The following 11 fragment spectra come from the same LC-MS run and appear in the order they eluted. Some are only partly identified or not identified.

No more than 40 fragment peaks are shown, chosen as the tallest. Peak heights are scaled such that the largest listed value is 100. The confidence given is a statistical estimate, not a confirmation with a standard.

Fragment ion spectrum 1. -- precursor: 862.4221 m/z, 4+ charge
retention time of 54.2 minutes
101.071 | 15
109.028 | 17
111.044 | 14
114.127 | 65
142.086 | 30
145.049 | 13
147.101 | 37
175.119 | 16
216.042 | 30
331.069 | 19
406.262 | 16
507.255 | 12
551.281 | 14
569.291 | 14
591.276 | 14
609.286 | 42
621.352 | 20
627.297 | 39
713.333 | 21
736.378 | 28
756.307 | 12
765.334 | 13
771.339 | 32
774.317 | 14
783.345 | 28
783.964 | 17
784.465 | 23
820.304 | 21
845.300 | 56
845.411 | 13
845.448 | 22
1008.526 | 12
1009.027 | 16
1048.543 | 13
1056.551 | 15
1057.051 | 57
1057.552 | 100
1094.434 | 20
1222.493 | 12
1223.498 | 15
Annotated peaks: 175.119 -> y1 +R | 1056.551 -> y17 2+ | 406.262 -> b1 +(+304.21)-T | 621.352 -> b3 +SQ | 736.378 -> b4 +D | 1094.434 -> b6 +Y(+79.97)D | 1222.493 -> b7 +Q | 101.071 -> imm Q | 216.042 -> imm Y(ph) | 1223.498 -> b7 iso1
Sequence: (+304.21)-TSQDY(+79.97)DQLPSC(+57.02)SDGSQAPARPPK(+304.21)PR - strong, 90%
Molecular formula: C130[13C]14H231N38[15N]4O51PS
Backbone bonds with an ion: 7 of 24

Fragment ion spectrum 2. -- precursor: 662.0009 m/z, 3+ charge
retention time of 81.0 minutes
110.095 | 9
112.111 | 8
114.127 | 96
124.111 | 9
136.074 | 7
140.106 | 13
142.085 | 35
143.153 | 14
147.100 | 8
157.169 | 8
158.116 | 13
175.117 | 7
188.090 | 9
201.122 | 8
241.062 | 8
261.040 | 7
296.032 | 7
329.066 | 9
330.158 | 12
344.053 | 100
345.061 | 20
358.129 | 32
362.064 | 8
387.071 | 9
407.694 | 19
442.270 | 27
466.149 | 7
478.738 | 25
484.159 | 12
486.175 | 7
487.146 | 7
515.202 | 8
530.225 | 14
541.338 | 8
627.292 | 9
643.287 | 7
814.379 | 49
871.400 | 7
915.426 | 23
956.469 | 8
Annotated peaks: 175.117 -> y1 +R | 814.379 -> y6 | 407.694 -> y6 2+ | 915.426 -> y7 +T | 442.270 -> b1 +(+304.21)-H | 541.338 -> b2 +V | 956.469 -> b6 | 478.738 -> b6 2+ | 136.074 -> imm Y
Sequence: (+304.21)-HVADNDITPY(+79.97)LVSR - strong, 85%
Molecular formula: C78[13C]7H136N21[15N]2O29P
Backbone bonds with an ion: 6 of 13
Termini: one end was not made by the enzyme

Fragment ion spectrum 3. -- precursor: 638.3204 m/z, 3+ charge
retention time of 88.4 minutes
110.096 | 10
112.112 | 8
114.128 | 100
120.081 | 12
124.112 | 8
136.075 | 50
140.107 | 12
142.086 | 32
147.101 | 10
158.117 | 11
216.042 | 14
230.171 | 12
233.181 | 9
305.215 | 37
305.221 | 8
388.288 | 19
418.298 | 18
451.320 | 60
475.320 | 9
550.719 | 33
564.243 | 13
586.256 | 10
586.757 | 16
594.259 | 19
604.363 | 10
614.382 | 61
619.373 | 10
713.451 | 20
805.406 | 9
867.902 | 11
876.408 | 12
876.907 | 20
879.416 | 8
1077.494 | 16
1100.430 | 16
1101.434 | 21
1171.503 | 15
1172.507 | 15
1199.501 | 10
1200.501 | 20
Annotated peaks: -
Sequence: no reliable match

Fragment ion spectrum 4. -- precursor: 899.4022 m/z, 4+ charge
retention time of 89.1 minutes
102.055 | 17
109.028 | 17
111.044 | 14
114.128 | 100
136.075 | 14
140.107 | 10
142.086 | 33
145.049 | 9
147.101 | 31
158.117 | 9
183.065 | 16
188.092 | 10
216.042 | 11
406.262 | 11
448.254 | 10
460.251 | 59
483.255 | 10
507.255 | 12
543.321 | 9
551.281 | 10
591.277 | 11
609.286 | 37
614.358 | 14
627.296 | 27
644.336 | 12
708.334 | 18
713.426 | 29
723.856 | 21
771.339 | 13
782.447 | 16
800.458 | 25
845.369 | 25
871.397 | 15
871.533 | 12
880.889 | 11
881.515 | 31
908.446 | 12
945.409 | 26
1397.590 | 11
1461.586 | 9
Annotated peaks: 406.262 -> b1 +(+304.21)-T | 543.321 -> b2 +H | 614.358 -> b3 +A | 713.426 -> b4 +V | 800.458 -> b5 +S | 723.856 -> b11 2+ | 782.447 -> b5-H2O | 881.515 -> b6-H2O | 102.055 -> imm E | 136.075 -> imm Y
Sequence: (+304.21)-THAVSVSETDDYAEIIDEEDTYTMPSTRD - weak, 60%

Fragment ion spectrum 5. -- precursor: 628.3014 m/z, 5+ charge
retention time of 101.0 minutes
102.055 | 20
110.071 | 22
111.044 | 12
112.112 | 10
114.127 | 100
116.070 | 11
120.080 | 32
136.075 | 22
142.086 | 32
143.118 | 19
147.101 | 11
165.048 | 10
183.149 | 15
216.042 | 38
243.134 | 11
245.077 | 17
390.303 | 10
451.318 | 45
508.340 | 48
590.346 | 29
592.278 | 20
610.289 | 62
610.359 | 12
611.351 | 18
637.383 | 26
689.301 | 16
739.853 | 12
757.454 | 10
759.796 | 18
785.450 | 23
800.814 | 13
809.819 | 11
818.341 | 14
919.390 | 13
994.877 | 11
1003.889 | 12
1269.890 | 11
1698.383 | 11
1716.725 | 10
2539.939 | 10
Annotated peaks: 451.318 -> y1 +K(+304.21) | 508.340 -> y2 +G | 637.383 -> y3 +E | 809.819 -> b12 2+ | 800.814 -> b12-H2O 2+ | 994.877 -> b16-NH3 2+ | 102.055 -> imm E | 110.071 -> imm H | 136.075 -> imm Y | 216.042 -> imm Y(ph)
Sequence: (+304.21)-HGSGADSDY(+79.97)ENTQSGDPLLGLEGK(+304.21) selected as M+2 - weak, 55%

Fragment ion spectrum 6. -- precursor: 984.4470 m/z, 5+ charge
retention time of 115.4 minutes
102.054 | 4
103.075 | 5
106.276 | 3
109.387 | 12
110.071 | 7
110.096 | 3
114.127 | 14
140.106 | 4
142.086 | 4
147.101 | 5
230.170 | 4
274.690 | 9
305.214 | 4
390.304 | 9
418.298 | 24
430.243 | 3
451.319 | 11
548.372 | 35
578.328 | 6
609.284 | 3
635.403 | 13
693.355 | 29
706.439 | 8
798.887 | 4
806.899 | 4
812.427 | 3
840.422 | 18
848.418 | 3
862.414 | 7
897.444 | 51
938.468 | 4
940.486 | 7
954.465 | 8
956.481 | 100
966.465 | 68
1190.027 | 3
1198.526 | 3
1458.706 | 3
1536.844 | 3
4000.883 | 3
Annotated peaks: 451.319 -> y1 +K(+304.21) | 548.372 -> y2 +P | 274.690 -> y2 2+ | 635.403 -> y3 +S | 706.439 -> y4 +A | 102.054 -> imm E | 110.071 -> imm H | 305.214 -> cleaved tag
Sequence: (+304.21)-ESLATSEM(+15.99)SAFHQPGPC(+57.02)EDPSC(+57.02)LTHGDYY(+79.97)DNLSLASPK(+304.21) selected as M+2 - very weak, 20%; else (+304.21)-ESLATSEM(+15.99)SAFHQPGPC(+57.02)EDPSC(+57.02)LTHGDY(+79.97)YDNLSLASPK(+304.21) selected as M+2 - very weak, 20%
The fragments leave the site open.

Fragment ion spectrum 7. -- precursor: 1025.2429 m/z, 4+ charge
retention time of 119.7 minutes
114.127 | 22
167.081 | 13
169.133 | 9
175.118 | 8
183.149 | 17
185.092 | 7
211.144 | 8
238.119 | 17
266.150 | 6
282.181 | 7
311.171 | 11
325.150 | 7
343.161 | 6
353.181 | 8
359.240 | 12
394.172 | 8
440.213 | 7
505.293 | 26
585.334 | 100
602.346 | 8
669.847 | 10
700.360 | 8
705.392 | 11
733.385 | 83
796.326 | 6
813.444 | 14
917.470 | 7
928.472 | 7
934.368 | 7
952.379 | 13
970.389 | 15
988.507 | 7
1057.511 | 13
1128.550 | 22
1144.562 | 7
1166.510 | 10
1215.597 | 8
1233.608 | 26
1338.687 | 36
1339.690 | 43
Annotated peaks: 175.118 -> y1 +R | 359.240 -> y3 +LA | 585.334 -> y5 +PE | 700.360 -> y6 +D | 813.444 -> y7 +I | 928.472 -> y8 +D | 1057.511 -> y9 +E | 1128.550 -> y10 +A | 1338.687 -> y12 +PL | 669.847 -> y12 2+ | 505.293 -> b2 +(+304.21)-AE | 602.346 -> b3 +P | 733.385 -> b4 +M | 917.470 -> b6 +PS | 988.507 -> b7 +A | 1233.608 -> b10 +SSA | 1144.562 -> b9-H2O | 1215.597 -> b10-H2O | 705.392 -> a4 | 167.081 -> internal PS-H2O | 183.149 -> internal PL-CO | 185.092 -> internal PS | 211.144 -> internal PL | 266.150 -> internal APP | 282.181 -> internal APL | 311.171 -> internal PVN | 343.161 -> internal PSAS | 353.181 -> internal SAPP | 440.213 -> internal PPASS | 1339.690 -> y12 iso1
Sequence: (+304.21)-AEPMPSASSAPPASSLY(+79.97)SSPVNSSAPLAEDIDPELAR selected as M+2 - weak, 40%; else (+304.21)-AEPMPSASSAPPASSLYSS(+79.97)PVNSSAPLAEDIDPELAR selected as M+2 - very weak, 20%; else (+304.21)-AEPMPSASSAPPAS(+79.97)SLYSSPVNSSAPLAEDIDPELAR selected as M+2 - very weak, 5%; else (+304.21)-AEPMPSASSAPPASS(+79.97)LYSSPVNSSAPLAEDIDPELAR selected as M+2 - very weak, 5%
The fragments leave the site open.

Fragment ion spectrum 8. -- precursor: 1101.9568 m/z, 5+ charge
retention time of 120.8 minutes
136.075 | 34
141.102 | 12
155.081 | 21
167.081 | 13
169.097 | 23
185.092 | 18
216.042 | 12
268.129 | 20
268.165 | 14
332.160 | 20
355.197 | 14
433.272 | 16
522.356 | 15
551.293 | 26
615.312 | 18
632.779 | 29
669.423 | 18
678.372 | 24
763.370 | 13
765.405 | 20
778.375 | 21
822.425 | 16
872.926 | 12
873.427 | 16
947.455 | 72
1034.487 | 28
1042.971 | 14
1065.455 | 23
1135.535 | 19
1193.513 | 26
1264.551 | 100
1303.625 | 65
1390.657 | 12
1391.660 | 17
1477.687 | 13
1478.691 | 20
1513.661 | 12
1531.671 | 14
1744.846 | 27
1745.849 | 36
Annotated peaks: 136.075 -> imm Y | 216.042 -> imm Y(ph)
Sequence: (+304.21)-C(+57.02)SGSIC(+57.02)Y(+79.97)GTIAVIVFFLIGFM(+15.99)IGYLGYC(+57.02)K(+304.21)GVEPK(+304.21)TEC(+57.02)ER selected as M+2 - very weak, 25%; else (+304.21)-C(+57.02)SGSIC(+57.02)YGTIAVIVFFLIGFM(+15.99)IGY(+79.97)LGYC(+57.02)K(+304.21)GVEPK(+304.21)TEC(+57.02)ER selected as M+2 - very weak, 10%; else (+304.21)-C(+57.02)SGSIC(+57.02)YGTIAVIVFFLIGFM(+15.99)IGYLGY(+79.97)C(+57.02)K(+304.21)GVEPK(+304.21)TEC(+57.02)ER selected as M+2 - very weak, 10%; else (+304.21)-C(+57.02)SGSIC(+57.02)YGTIAVIVFFLIGFM(+15.99)IGYLGYC(+57.02)K(+304.21)GVEPK(+304.21)T(+79.97)EC(+57.02)ER selected as M+2 - very weak, 5%
The fragments leave the site open.

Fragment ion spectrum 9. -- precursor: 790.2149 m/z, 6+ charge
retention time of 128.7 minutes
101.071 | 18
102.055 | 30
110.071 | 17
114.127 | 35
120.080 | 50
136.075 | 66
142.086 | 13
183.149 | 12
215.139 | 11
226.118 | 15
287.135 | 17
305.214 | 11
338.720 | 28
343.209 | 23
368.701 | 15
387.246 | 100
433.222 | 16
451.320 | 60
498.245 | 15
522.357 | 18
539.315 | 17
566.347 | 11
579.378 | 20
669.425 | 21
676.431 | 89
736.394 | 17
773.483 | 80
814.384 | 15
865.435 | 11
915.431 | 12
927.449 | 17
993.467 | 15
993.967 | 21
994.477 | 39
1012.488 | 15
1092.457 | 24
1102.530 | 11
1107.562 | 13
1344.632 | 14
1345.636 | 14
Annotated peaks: 451.320 -> y1 +K(+304.21) | 579.378 -> y2 +Q | 676.431 -> y3 +P | 338.720 -> y3 2+ | 773.483 -> y4 +P | 387.246 -> y4 2+ | 539.315 -> b2 +(+304.21)-AY | 1092.457 -> b6 | 736.394 -> b4-H3PO4 | 865.435 -> b5-H3PO4 | 994.477 -> b6-H3PO4 | 1107.562 -> b7-H3PO4 | 215.139 -> internal IT | 226.118 -> internal QP | 287.135 -> internal TQG | 101.071 -> imm Q | 102.055 -> imm E | 110.071 -> imm H | 120.080 -> imm F | 136.075 -> imm Y | 305.214 -> cleaved tag
Sequence: (+304.21)-AYS(+79.97)QEEITQGFEETGDTLYAPYSTHFQLQNQPPQK(+304.21) selected as M+2 - weak, 55%; else (+304.21)-AYS(+79.97)QEEITQGFEETGDTLYAPYSTHFQLQN(+0.98)QPPQK(+304.21) selected as M+1 - very weak, 20%; else (+304.21)-AYS(+79.97)QEEITQGFEETGDTLYAPYSTHFQLQNQ(+0.98)PPQK(+304.21) selected as M+1 - very weak, 5%
A deamidated peptide is hard to tell from a heavier isotope of the unmodified one.

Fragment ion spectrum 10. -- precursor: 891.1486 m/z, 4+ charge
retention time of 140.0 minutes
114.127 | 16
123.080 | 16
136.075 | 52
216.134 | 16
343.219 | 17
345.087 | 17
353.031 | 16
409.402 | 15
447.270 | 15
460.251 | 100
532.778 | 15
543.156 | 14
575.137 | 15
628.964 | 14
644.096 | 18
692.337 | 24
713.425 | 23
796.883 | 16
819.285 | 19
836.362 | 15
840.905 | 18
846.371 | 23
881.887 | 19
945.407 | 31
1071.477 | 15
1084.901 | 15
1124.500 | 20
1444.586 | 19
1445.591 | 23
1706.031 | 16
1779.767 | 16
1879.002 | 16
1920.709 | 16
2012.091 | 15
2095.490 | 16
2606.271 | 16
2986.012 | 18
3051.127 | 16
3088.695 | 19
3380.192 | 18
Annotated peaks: 460.251 -> y4 | 692.337 -> y6 +TM | 1071.477 -> y9 +DTY | 1444.586 -> y12 +DEE | 713.425 -> b4 | 945.407 -> b14 2+ | 836.362 -> b12-H2O 2+ | 575.137 -> internal TDDY(+79.97) | 136.075 -> imm Y | 1445.591 -> y12 iso1
Sequence: (+304.21)-THAVSVSETDDY(+79.97)AEIIDEEDTYTMPSTR selected as M+2 - weak, 55%

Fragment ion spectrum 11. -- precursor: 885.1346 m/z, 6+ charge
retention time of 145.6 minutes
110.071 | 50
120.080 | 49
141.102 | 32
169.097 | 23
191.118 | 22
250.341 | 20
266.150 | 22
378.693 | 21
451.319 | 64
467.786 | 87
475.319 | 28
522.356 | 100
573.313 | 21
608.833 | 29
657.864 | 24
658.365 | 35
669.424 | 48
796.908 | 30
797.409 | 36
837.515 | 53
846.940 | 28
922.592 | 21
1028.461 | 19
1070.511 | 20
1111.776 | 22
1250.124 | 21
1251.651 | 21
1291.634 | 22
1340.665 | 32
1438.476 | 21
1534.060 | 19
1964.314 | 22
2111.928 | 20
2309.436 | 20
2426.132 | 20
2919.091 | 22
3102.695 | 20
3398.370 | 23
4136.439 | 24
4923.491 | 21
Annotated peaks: 451.319 -> y1 +K(+304.21) | 522.356 -> y2 +A | 837.515 -> y5 +PAF | 467.786 -> y6 2+ +P | 1250.124 -> y19 2+ | 475.319 -> b2 +(+304.21)-GL | 669.424 -> b4 +PP | 657.864 -> b10 2+ | 796.908 -> b12 2+ +YD | 141.102 -> internal PA-CO | 169.097 -> internal PA | 266.150 -> internal PPA | 110.071 -> imm H | 120.080 -> imm F | 658.365 -> b10 2+ iso1 | 797.409 -> b12 2+ iso1
Sequence: (+304.21)-GLPPSNHHAVYDVPPSVSK(+304.21)DVPDGPLLREETY(+79.97)DVPPAFAK(+304.21) selected as M+2 - weak, 55%

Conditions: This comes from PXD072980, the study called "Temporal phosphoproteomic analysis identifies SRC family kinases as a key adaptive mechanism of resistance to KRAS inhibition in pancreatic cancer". Species of origin: Homo sapiens. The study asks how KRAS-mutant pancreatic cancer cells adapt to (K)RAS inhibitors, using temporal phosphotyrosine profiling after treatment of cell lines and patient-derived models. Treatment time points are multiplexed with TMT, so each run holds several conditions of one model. Tryptic peptides TMT-labelled and pooled; phosphotyrosine immunoprecipitation (4G10, PT66) then Fe-NTA cleanup; C18 capillary nanoLC, DDA on Orbitrap Exploris 480; crude total peptides run on Q Exactive Plus for channel normalisation. Recorded for this sample: strain: SW1990; material: pancreatic cancer cells. Enzyme: trypsin. Setup: Orbitrap Exploris 480, HCD.